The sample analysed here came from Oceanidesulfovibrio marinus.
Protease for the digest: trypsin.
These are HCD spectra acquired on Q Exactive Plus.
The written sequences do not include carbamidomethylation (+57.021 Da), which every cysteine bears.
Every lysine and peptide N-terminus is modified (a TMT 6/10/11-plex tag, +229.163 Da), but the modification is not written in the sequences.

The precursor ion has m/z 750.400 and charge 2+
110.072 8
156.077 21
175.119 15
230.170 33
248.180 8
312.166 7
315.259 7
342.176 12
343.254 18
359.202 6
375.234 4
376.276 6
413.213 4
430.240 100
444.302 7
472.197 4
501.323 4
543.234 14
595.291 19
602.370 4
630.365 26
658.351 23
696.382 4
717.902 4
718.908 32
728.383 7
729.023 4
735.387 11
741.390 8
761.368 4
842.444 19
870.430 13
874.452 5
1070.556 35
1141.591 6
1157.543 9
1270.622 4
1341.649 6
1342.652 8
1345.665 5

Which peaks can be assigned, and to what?
175.119: y(1)
359.202: y(3)
430.240: y(4)
658.351: y(6)
870.430: y(8)
1157.543: y(11)
343.254: b(1)
444.302: b(2)
501.323: b(3)
630.365: b(4)
842.444: b(6)
1070.556: b(8)
1141.591: b(9)
342.176: y(3)-NH3
413.213: y(4)-NH3
315.259: a(1)
602.370: a(4)
741.390: precursor-H2O++
230.170: whole tag

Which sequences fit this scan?
LTGEPDLDAPSR (prob. 0.99)

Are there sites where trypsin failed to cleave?
None.

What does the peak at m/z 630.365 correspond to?
At m/z 630.365: b(4), corresponding to the first 4 residues (LTGE), charge 1+.